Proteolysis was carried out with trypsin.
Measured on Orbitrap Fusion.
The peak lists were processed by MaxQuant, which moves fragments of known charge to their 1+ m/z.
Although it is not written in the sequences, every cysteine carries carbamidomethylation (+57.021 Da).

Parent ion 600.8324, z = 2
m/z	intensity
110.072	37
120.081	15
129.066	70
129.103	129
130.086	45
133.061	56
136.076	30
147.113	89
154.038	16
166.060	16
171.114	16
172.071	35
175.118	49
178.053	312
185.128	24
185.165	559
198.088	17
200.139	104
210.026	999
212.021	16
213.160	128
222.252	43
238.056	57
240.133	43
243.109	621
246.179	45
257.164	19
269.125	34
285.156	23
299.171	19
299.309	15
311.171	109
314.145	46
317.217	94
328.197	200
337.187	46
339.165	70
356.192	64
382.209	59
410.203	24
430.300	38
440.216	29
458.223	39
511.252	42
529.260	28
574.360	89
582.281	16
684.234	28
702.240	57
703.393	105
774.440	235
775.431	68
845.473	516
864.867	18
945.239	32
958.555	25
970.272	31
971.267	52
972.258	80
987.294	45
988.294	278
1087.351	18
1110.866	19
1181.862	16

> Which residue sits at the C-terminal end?
It is lysine (K).

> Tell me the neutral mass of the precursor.
Evaluating 2 × (m/z − 1.00728) gives 1199.650 Da.

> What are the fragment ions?
147.113: y(1) +K | 246.179: y(2) +V | 317.217: y(3) +A | 430.300: y(4) +I | 574.360: y(6) +GS | 703.393: y(7) +E | 774.440: y(8) +A | 845.473: y(9) +A | 958.555: y(10) +I | 129.066: b(2) +AG | 243.109: b(3) +N | 356.192: b(4) +I | 129.103: y(1)-H2O | 130.086: y(1)-NH3 | 339.165: b(4)-NH3 | 410.203: b(5)-NH3 | 328.197: a(4) | 285.156: internal GNI | 299.171: internal NIA

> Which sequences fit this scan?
{"AGNIAAEGSIAVK": "99%"}

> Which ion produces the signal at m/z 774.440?
The peak at m/z 774.440 is assigned to y(8), which represents the last 8 residues (AEGSIAVK), charge 1+.

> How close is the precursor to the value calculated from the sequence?
The calculated m/z is 600.8328, so the error is -0.6 ppm.

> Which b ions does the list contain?
b2, b3 and b4.

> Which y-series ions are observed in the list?
y1, y2, y3, y4, y6, y7, y8, y9 and y10.